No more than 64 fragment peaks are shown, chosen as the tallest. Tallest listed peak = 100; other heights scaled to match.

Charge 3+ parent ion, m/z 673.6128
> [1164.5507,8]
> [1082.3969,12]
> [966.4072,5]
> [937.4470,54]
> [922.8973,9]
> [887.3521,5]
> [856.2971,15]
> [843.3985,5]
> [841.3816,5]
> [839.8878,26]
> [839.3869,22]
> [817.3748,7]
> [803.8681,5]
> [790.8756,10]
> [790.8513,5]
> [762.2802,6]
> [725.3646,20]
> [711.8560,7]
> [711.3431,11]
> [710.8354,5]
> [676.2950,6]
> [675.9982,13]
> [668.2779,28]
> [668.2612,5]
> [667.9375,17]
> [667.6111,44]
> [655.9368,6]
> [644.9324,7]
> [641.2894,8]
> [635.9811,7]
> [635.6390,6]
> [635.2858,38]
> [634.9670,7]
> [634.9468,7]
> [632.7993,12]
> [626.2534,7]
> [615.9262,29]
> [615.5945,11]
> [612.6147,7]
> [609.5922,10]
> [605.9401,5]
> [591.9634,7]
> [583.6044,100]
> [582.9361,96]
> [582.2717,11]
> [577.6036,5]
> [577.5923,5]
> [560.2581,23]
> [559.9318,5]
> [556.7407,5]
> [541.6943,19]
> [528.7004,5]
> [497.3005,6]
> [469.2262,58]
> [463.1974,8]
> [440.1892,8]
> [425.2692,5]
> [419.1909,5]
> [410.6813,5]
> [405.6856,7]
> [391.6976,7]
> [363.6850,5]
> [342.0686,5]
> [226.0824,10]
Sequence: SSS[Phospho]PC[Carbamidomethyl]RTPEPDNDAHLR
Reliability: medium, 80%
Not ruled out: SS[Phospho]SPC[Carbamidomethyl]RTPEPDNDAHLR [very low, 15%]
Source protein: Ubiquitin carboxyl-terminal hydrolase 20 (USP20, Q9Y2K6)
Protein positions: 371-387
Precursor neutral mass: 2017.817 Da
Annotated peaks under the best match:
* 425.2692 = y3+
* 725.3646 = y6+
* 937.4470 = y8+
* 469.2262 = y8++
* 582.2717 = y10++
* 632.7993 = y11++
* 790.8756 = y13++
* 839.3869 = y14++
* 559.9318 = y14+++
* 922.8973 = y15++
* 615.5945 = y15+++
* 966.4072 = y16++
* 342.0686 = b3+
* 856.2971 = b7+
* 1082.3969 = b9+
* 541.6943 = b9++
* 762.2802 = b13++
* 667.6111 = prec-H2O+++
* 667.9375 = prec-NH3+++
* 668.2779 = prec-NH3+++ isotope
* 839.8878 = y14++ isotope

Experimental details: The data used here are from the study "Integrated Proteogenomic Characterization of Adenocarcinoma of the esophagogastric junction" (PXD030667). The biological source of the sample is Homo sapiens. Proteogenomic study of adenocarcinoma of the esophagogastric junction (AEG), profiling the proteome and phosphoproteome of tumor tissues and paired normal adjacent tissues from 103 untreated patients. Tumor versus normal differences and proteomic subtypes of tumors were examined. Digestion: trypsin. MS/MS acquired on autoflex.